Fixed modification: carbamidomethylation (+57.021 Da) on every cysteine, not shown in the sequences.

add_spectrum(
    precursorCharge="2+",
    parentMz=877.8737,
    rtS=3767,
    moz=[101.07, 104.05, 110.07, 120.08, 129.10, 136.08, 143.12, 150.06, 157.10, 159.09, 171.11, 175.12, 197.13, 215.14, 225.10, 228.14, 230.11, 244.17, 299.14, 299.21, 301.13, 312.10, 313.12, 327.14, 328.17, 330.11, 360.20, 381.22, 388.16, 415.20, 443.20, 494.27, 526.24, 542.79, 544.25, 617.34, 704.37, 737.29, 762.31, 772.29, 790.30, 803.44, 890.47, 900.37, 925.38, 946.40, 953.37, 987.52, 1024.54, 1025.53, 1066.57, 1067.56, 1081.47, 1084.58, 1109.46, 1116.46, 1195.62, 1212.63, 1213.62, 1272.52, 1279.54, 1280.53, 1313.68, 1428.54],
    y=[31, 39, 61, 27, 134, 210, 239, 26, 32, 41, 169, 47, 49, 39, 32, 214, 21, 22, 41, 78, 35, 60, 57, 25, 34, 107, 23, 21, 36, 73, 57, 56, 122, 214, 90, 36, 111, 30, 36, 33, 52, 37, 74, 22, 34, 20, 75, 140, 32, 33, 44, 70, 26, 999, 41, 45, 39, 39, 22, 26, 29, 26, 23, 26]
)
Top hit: AVGVSEDSFSHYYYM - 0.70
Observed mass: 1753.733 Da
What each peak is: 143.12 (a2) | 228.14 (b3) | 136.08 (immonium Y) | 171.11 (b2) | 110.07 (immonium H) | 313.12 (y2) | 104.05 (immonium M) | 388.16 (internal-SHY) | 120.08 (immonium F) | 150.06 (y1) | 1428.54 (y11)

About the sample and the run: The specimen is from Zalophus californianus. Sample details: material: plasma, undepleted. Digest: trypsin. Measurements were performed with Orbitrap Fusion Lumos as the instrument.